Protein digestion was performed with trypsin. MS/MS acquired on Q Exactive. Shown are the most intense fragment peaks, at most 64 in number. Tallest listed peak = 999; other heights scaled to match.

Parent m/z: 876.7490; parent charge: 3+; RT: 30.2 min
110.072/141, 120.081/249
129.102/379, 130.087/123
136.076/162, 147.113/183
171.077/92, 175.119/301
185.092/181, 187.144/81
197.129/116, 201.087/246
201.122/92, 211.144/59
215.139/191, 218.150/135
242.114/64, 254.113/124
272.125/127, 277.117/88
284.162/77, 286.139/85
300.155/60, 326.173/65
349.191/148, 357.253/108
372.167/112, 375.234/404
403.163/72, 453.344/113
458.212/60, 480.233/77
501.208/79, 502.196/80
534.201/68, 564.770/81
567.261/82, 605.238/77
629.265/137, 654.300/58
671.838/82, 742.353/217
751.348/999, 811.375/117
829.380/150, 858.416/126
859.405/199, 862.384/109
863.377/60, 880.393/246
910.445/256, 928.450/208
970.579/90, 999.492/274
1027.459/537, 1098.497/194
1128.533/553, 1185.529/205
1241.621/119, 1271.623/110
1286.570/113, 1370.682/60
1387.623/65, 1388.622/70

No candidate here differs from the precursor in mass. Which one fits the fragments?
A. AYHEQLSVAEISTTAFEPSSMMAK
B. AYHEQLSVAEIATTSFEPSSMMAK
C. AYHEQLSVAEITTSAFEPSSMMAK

C
In terms of matched b and y ions, the counts are 21 for A, 20 for B and 24 for C.

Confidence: 0.99
Peak annotations:
y1 147.113
y2 218.150
y3 349.191
y4 480.233
y5 567.261
y6 654.300
y7 751.348
y8 880.393
y9 1027.459
y10 1098.497
y11 1185.529
y12 1286.570
y13 1387.623
b3 372.167
b4 501.208
b5 629.265
b6 742.353
b7 829.380
b8 928.450
b9 999.492
b10 1128.533
b10^2+ 564.770
b11 1241.621
b12^2+ 671.838
y1-H2O 129.102
y1-NH3 130.087
y2-NH3 201.122
y8-H2O 862.384
b7-H2O 811.375
b8-H2O 910.445
internal-PS 185.092
internal-IT-CO 187.144
internal-IT-H2O 197.129
internal-AE 201.087
internal-IT 215.139
internal-PSS-H2O 254.113
internal-PSS 272.125
internal-FE 277.117
internal-VAE 300.155
internal-PSSM 403.163
Imm-H 110.072
Imm-F 120.081
Imm-Y 136.076
y13 iso1 1388.622